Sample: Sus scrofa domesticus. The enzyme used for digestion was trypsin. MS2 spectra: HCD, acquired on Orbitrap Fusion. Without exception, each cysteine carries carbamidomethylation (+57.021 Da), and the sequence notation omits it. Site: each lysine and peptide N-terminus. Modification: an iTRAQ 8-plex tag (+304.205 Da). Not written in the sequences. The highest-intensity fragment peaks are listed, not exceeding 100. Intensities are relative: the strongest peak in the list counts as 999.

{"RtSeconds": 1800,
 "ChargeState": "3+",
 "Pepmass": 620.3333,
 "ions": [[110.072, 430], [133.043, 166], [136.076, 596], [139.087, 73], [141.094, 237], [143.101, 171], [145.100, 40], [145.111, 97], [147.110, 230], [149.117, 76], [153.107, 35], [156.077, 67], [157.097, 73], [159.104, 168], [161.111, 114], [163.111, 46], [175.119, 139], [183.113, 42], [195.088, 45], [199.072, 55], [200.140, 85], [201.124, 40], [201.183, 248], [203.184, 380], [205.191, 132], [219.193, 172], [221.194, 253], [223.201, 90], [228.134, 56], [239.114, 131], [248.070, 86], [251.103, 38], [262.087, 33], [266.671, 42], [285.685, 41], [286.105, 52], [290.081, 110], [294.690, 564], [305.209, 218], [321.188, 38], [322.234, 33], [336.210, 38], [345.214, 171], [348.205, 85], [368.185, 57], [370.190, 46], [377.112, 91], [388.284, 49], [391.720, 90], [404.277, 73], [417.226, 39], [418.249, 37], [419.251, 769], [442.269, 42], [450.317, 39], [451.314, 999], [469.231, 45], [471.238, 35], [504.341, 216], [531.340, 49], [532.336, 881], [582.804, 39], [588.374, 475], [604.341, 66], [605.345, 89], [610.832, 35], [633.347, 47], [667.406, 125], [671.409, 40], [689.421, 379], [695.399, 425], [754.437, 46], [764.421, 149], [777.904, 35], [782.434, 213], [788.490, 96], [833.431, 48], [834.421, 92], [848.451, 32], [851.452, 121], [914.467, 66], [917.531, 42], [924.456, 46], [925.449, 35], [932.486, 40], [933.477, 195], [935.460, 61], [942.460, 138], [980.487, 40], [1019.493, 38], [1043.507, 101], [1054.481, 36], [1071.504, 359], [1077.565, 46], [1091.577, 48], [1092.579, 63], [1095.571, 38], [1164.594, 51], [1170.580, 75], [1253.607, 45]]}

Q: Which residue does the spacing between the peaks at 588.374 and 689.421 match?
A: Spacing 101.047 -> threonine (T), residue mass 101.048.

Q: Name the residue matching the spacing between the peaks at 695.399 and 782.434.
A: The two peaks differ by 87.035; this matches serine (S), residue mass 87.032.

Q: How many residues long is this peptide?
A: It has 10 residues.

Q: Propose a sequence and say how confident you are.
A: NLYSCEVTHK, probability 99%

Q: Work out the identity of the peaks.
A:
Imm-H: 110.072
Imm-C(cam): 133.043
Imm-Y: 136.076
internal VT-H2O: 183.113
internal VT: 201.124
internal TH: 239.114
internal SC: 248.070
internal YS: 251.103
internal CE-CO: 262.087
internal CE: 290.081
y2++: 294.690
cleaved tag: 305.209
y3-H2O++: 336.210
y3++: 345.214
internal SCE: 377.112
b1: 419.251
y1: 451.314
a2: 504.341
b2: 532.336
y7++: 582.804
y2: 588.374
a3: 667.406
y3-H2O: 671.409
y3: 689.421
b3: 695.399
a4: 754.437
b4-H2O: 764.421
b4: 782.434
y4: 788.490
a5: 914.467
y5: 917.531
b5-H2O: 924.456
b5: 942.460
a6: 1043.507
b6-NH3: 1054.481
b6: 1071.504
y6: 1077.565
y7: 1164.594
b7: 1170.580
b8-H2O: 1253.607

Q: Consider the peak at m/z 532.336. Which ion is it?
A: The peak at m/z 532.336 comes from b2, that is, the first 2 residues (NL), charge 1+.